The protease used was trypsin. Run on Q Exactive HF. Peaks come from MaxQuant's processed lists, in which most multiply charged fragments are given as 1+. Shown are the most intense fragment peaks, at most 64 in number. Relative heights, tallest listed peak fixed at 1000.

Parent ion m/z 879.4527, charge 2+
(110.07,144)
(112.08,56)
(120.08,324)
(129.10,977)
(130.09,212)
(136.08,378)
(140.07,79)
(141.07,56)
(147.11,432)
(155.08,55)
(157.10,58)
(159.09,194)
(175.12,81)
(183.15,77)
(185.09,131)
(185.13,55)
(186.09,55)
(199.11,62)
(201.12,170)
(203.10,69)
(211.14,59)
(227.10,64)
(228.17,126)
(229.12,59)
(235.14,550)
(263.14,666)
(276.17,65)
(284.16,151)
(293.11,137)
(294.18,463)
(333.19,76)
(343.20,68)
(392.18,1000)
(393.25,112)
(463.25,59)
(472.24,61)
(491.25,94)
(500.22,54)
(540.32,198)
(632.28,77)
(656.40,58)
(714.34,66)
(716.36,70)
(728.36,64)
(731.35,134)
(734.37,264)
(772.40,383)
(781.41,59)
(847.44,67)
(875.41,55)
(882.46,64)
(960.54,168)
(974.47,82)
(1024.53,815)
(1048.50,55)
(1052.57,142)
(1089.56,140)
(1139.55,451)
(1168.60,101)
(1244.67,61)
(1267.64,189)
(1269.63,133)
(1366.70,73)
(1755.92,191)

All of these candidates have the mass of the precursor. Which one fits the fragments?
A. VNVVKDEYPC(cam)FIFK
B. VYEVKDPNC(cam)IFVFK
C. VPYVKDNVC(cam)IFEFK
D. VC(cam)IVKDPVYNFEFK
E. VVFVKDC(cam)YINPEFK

B, that is, VYEVKDPNC(cam)IFVFK.

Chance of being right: 99%
Matched peaks: y1 +K at 147.11 | y2 +F at 294.18 | y3 +V at 393.25 | y4 +F at 540.32 | y8 at 1024.53 | y9 +D at 1139.55 | y10 +K at 1267.64 | b2 +VY at 263.14 | b3 +E at 392.18 | b4 +V at 491.25 | b6 +KD at 734.37 | y1-H2O at 129.10 | y1-NH3 at 130.09 | y2-H2O at 276.17 | b6-H2O at 716.36 | a2 at 235.14 | a4 at 463.25 | int(EV-CO) at 201.12 | int(VK) at 228.17 | int(EV) at 229.12 | int(YE) at 293.11 | int(VKD) at 343.20 | int(EVKD) at 472.24 | int(PNC(cam)IF) at 632.28 | imm F at 120.08 | imm Y at 136.08